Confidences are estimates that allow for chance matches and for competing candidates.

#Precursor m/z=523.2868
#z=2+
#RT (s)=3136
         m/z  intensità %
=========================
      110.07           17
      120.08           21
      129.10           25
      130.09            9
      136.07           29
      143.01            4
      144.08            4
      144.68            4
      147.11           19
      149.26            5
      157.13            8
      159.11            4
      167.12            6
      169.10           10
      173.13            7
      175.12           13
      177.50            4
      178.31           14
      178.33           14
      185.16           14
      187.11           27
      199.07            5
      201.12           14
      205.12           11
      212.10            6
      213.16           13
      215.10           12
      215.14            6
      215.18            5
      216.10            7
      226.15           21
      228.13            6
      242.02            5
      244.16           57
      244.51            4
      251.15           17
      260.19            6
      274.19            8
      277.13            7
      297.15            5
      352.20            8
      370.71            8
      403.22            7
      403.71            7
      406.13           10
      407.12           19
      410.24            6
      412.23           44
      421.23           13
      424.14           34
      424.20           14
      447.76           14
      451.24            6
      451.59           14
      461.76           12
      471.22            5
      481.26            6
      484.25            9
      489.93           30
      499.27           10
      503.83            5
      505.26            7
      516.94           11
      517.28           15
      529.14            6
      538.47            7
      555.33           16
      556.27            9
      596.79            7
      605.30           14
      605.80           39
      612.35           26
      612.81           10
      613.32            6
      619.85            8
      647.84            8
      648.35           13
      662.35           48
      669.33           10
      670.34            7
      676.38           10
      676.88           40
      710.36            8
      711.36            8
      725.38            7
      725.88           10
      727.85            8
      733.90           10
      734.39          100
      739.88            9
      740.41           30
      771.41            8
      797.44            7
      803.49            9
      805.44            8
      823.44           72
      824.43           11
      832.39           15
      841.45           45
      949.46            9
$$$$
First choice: LHTFIQTVS 98%
Mods: none | Elemental formula: C48H76N12O14 | Monoisotopic mass: 1044.5604 Da | Mass error: -1.3 ppm | Measured neutral mass: 1044.559 Da
Ion assignments: 823.44 = b7-18, 841.45 = b7, 412.23 = b7-18^2+, 740.41 = b6, 187.11 = y2-18, 612.35 = b5, 120.08 = Imm-F, 110.07 = Imm-H, 251.15 = b2, 421.23 = b7^2+, 461.76 = b8-18^2+, 824.43 = b7-17, 205.12 = y2, 676.38 = y6-18, 499.27 = b4, 352.20 = b3, 370.71 = b6^2+, 481.26 = b4-18

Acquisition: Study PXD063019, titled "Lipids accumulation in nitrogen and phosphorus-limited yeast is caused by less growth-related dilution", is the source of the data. The study covers Yarrowia lipolytica and Rhodotorula toruloides. Sample conditions: strain: IFO0880; material: cells; method: label-free data-dependent acquisition, Orbitrap Fusion Lumos. Proteolytic enzyme: trypsin. Method used for fragmentation: HCD.